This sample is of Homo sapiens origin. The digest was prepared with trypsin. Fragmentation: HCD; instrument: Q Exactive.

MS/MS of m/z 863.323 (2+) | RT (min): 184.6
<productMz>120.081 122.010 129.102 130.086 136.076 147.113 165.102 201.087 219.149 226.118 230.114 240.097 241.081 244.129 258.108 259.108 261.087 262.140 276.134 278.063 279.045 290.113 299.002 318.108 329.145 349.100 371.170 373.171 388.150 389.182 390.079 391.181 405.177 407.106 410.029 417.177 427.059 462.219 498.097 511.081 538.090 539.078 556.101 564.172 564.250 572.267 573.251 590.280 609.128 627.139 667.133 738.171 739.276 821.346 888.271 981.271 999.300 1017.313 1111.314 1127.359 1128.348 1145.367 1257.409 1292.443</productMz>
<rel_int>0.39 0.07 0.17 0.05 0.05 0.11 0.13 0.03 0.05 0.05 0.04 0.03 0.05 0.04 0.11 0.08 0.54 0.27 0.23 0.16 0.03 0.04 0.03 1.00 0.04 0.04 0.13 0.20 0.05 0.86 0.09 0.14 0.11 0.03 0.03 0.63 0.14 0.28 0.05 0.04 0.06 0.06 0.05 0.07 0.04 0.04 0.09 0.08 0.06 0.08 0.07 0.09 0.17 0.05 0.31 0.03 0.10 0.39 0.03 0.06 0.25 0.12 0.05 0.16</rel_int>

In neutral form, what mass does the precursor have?
It comes to 1724.631 Da, via (m/z − 1.00728) × 2.

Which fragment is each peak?
147.113 is y1; 262.140 is y2; 391.181 is y3; 462.219 is y4; 590.280 is y5; 739.276 is y6; 888.271 is y7; 1017.313 is y8; 1145.367 is y9; 1292.443 is y10; 129.102 is y1-H2O; 130.086 is y1-NH3; 244.129 is y2-H2O; 373.171 is y3-H2O; 572.267 is y5-H2O; 573.251 is y5-NH3; 999.300 is y8-H2O; 1127.359 is y9-H2O; 1128.348 is y9-NH3; 261.087 is b2-NH3; 318.108 is b3-NH3; 417.177 is b4-NH3; 564.250 is b5-NH3; 821.346 is b7-NH3; 201.087 is internal AE; 230.114 is internal QE-CO; 240.097 is internal QE-H2O; 258.108 is internal QE; 276.134 is internal FQ; 278.063 is internal C[Methylthio]Q; 279.045 is internal EC[Methylthio]; 299.002 is internal C[Methylthio]C[Methylthio]; 329.145 is internal QAE; 349.100 is internal C[Methylthio]QA; 405.177 is internal FQE; 407.106 is internal QEC[Methylthio]; 427.059 is internal C[Methylthio]C[Methylthio]Q; 498.097 is internal C[Methylthio]C[Methylthio]QA; 556.101 is internal QEC[Methylthio]C[Methylthio]; 120.081 is Imm-F; 136.076 is Imm-Y

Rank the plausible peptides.
YNGVFQEC[Methylthio]C[Methylthio]QAEDK (0.99)

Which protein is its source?
Albumin (ALB, P02769, Bos taurus), residues 184 to 197.